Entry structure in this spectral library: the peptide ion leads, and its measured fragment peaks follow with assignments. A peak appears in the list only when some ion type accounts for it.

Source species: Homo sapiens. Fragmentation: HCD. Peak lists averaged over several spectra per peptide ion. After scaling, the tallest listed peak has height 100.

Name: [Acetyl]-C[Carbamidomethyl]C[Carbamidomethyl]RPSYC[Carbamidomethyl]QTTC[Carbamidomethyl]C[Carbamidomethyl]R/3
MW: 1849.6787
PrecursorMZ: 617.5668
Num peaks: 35
101.071 6 imm(Q)
133.043 47 imm(C(cam))
136.076 28 imm(Y)
157.097 5 int. PS-CO
175.054 15 a1
175.108 5 int. TT-CO
175.119 14 y1
185.092 9 int. PS
203.049 50 b1
203.103 5 int. TT
289.097 10 int. C[Carbamidomethyl]Q
317.140 6 y2-H2O
318.124 6 y2-NH3
335.150 14 y2
404.166 8 y6-H2O^2
478.155 6 y3-NH3
495.182 28 y3
519.182 21 b3
596.227 49 y4
675.272 7 a5
685.258 12 b5-H2O
697.277 70 y5
703.266 28 b5
744.813 11 y11^2
807.321 17 y6-H2O
808.314 19 y6-NH3
815.823 13 y12-H2O^2
816.319 29 y12-NH3^2
824.828 84 y12^2
825.331 100 y6
838.337 18 a6
866.331 50 b6
985.365 11 y7
1026.361 13 b7
1154.425 5 b8
How sure: near certain, 99%